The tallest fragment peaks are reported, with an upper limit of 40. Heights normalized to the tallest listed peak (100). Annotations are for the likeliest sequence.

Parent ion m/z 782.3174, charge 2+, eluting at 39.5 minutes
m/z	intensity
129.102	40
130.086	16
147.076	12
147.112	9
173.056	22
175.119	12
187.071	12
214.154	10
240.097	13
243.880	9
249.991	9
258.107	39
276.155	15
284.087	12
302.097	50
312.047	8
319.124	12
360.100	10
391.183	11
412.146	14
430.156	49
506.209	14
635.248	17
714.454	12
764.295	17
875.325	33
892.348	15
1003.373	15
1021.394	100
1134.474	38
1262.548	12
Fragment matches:
129.102: y1-H2O
130.086: y1-NH3
147.112: y1
173.056: b2
187.071: internal-GE
240.097: internal-EQ-H2O
258.107: internal-EQ
276.155: y2
284.087: b3-H2O
302.097: b3
391.183: y3
412.146: b4-H2O
430.156: b4
506.209: y4
635.248: y5
764.295: y6
875.325: y7-NH3
892.348: y7
1003.373: y8-H2O
1021.394: y8
1134.474: y9
1262.548: y10
Likeliest peptide: DGEQIEQEEDDEK - very high
Modified residues: none | Theoretical neutral mass: 1562.6220 Da | Precursor error: -1.1 ppm | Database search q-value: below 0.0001 | Order taken from the database: D1-G2

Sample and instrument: Species listed for the study: Macaca mulatta and Rattus norvegicus. Digestion enzyme: trypsin. The instrument in this experiment was Q Exactive.